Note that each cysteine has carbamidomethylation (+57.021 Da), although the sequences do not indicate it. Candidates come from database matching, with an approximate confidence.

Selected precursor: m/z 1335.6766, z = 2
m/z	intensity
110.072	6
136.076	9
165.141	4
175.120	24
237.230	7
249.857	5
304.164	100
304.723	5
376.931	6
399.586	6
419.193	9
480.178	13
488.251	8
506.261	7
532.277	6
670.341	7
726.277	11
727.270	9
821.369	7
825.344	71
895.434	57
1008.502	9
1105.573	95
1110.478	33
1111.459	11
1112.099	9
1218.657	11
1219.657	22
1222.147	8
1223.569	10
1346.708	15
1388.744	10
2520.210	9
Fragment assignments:
175.120,y1 +R
304.164,y2 +E
419.193,y3 +D
532.277,y4 +I
895.434,y7 +PEH
1105.573,y9 +PL
1218.657,y10 +L
1346.708,y11 +Q
110.072,Imm-H
Peptide: [Acetyl]-LNNDDNVDGLLVQLPLPEHIDER (90%)
Chemical formula: C115H184N32O41; Monoisotopic mass: 2669.3297 Da; Mass error: +3.4 ppm; Explained intensity: 52%; Protein match: Bifunctional methylenetetrahydrofolate dehydrogenase/cyclohydrolase, mitochondrial (MTHFD2, P13995); Precursor neutral mass: 2669.339 Da; Order taken from the database: L1-V12, P15-L16, P17-H19

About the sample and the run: The biological material was derived from Homo sapiens. The proteins had been digested by trypsin. Ions fragmented via HCD.